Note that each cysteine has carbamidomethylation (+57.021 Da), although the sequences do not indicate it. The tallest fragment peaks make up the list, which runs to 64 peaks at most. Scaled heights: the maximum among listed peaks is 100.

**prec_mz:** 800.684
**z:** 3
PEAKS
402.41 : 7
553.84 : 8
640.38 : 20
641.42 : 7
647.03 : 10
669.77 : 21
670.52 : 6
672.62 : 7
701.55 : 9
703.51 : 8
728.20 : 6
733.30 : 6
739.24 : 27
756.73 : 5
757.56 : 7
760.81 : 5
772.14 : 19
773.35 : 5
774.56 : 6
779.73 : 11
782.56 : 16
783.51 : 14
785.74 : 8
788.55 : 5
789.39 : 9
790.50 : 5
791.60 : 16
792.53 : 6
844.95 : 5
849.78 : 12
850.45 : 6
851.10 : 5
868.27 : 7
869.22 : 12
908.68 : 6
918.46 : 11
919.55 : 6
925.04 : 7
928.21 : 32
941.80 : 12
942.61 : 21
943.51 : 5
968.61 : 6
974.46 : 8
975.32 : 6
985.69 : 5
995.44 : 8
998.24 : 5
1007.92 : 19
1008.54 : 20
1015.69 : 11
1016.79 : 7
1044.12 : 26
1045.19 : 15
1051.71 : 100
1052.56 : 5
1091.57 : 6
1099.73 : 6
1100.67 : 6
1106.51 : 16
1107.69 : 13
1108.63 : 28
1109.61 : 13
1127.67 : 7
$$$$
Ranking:
1) SPEGFFNTDLWGMDYPCVHK | 99%
Modifications: only the fixed ones; Calculated mass: 2399.0351 Da; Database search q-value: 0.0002
Peak labels: 640.38: y(5); 641.42: y(5) 13C; 647.03: y(10) 2+; 703.51: y(11) 2+; 760.81: y(12) 2+; 918.46: y(7); 919.55: y(7) 13C; 995.44: b(9); 1015.69: y(16) 2+; 1044.12: y(17) 2+; 1106.51: y(9); 1107.69: y(9) 13C; 1108.63: y(18) 2+ or b(10); 1127.67: b(19) 2+

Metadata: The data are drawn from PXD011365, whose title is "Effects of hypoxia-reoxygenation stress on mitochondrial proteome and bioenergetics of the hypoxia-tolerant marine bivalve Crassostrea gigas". Sample source (organism): Magallana gigas. Conditions of this sample: material: gill mitochondria; extract: phosphoprotein-enriched mitochondrial proteins. Protease used: trypsin. Expect fragment mass errors of up to 0.5 m/z.